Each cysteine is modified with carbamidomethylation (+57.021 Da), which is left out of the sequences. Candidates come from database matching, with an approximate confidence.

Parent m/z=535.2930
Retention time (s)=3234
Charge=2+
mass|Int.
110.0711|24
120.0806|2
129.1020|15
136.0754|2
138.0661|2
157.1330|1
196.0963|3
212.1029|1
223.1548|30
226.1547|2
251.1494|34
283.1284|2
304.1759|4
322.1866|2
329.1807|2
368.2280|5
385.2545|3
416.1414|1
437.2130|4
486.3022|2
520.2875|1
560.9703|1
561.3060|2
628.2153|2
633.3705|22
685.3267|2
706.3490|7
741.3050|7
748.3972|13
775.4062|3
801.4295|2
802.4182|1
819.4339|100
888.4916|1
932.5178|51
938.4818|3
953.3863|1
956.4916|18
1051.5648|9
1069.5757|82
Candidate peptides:
  HLADFTPRL	99%
Modifications: none | Precursor error: -0.2 ppm | Intensity explained: 82% | Backbone bonds with an ion: 7 of 8 | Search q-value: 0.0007 | Neutral mass: 1068.571 Da
Fragment matches: [(819.43, "y(7)"), (1069.58, "prec"), (932.52, "y(8)"), (251.15, "b(2)"), (223.15, "a(2)"), (110.07, "imm. H"), (633.37, "y(5)"), (748.40, "y(6)"), (368.23, "y(3)-NH3"), (304.18, "b(3)-H2O"), (437.21, "b(4)"), (938.48, "b(8)"), (385.25, "y(3)"), (486.30, "y(4)"), (801.43, "y(7)-H2O"), (685.33, "b(6)"), (120.08, "imm. F"), (322.19, "b(3)")]

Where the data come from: Conditions of this sample: organism: Homo sapiens infected with Mycobacterium bovis BCG; strain: THP-1; material: macrophage-like cells (PMA-differentiated); treatment: infection with BCG-GFP; extract: HLA class I-bound peptides (W6/32 immunoprecipitation); fraction: pooled even HPLC fractions. No protease was used to prepare these peptides. Data acquired on Orbitrap Fusion Lumos.